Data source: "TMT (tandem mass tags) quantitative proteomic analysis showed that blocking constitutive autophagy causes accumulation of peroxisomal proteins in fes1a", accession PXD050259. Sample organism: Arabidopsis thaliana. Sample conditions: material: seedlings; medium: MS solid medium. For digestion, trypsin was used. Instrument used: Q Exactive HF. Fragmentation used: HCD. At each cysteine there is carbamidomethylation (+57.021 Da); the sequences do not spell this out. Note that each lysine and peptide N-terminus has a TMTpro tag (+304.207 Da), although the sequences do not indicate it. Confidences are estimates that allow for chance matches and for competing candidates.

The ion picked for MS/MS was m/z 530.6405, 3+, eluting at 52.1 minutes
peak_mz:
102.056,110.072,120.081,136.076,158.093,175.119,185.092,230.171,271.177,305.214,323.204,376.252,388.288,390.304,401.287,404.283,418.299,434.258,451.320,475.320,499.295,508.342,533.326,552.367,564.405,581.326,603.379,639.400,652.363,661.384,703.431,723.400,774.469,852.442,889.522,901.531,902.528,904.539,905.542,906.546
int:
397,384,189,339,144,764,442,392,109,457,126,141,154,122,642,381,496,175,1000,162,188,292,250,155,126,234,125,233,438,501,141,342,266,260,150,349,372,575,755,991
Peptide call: EFAAEVSTK [99%]
Modifications: only the fixed ones
Molecular formula: C59[13C]14H118N12[15N]4O22
Calculated monoisotopic mass: 1588.8958 Da
Precursor mass error: +2.5 ppm
Share of listed intensity explained: 28%
Bond coverage: 8 of 8
Precursor neutral mass: 1588.900 Da
Ion assignments:
  102.056 immonium E
  120.081 immonium F
  305.214 tag ion
  434.258 b1
  451.320 y1
  552.367 y2
  581.326 b2
  639.400 y3
  652.363 b3
  723.400 b4
  852.442 b5